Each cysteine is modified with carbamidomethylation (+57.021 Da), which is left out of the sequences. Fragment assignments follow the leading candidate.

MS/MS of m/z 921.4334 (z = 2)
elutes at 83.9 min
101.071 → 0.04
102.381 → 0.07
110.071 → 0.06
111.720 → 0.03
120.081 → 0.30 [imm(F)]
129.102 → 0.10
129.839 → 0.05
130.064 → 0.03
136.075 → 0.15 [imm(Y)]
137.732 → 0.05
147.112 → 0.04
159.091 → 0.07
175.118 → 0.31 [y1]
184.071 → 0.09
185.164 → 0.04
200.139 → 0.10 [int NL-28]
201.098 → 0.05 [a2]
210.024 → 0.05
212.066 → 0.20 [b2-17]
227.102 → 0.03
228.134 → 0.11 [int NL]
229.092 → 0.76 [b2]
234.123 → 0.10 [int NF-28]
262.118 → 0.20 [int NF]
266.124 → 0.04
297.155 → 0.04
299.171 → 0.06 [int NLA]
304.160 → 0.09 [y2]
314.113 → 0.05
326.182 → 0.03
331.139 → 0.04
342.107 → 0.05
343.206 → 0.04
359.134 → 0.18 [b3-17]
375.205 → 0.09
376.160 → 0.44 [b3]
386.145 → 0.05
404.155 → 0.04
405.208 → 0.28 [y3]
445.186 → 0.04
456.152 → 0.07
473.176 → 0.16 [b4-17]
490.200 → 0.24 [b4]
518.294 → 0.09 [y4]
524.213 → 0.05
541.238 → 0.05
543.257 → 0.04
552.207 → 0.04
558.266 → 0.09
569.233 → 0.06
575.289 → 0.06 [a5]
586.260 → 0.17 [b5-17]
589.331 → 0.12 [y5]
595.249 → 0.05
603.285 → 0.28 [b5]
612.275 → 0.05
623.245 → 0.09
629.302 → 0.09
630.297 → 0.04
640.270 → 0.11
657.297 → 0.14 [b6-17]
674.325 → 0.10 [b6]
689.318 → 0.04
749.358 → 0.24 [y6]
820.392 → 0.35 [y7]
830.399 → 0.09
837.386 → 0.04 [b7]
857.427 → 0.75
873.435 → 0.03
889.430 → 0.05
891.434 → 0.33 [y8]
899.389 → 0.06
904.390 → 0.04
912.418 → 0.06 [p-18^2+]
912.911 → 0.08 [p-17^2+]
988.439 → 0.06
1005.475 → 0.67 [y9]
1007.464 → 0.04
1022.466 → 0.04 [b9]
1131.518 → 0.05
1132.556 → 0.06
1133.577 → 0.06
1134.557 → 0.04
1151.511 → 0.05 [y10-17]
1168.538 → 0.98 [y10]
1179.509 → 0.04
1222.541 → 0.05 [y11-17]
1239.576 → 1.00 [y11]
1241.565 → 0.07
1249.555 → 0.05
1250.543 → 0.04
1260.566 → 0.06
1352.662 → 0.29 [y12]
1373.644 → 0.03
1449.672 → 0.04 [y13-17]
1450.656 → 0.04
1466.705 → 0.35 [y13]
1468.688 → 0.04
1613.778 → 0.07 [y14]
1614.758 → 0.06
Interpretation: NNFNLAYNAACALTER 0.99
Precursor error: -0.2 ppm
Matched intensity: 70%
Cleavages seen: 14 of 15
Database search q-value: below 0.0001
From protein: Signal recognition particle subunit SRP72 (Mp_3g01460, A0AAF6AWB6)
Neutral mass: 1840.852 Da

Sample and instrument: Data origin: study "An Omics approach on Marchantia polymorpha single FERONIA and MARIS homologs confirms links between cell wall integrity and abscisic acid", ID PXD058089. Sample species: Marchantia polymorpha. Sample conditions: run type: fraction series; material: thallus with rhizoids; pooled conditions: Tak-1, Tak-2, Mpfer-1, Mpmri-1; extract: strong cation exchange fractionation; fraction: SCX fraction 8. Proteolysis was carried out with trypsin. The measurements used Q Exactive Plus as the mass spectrometer and HCD for fragmentation.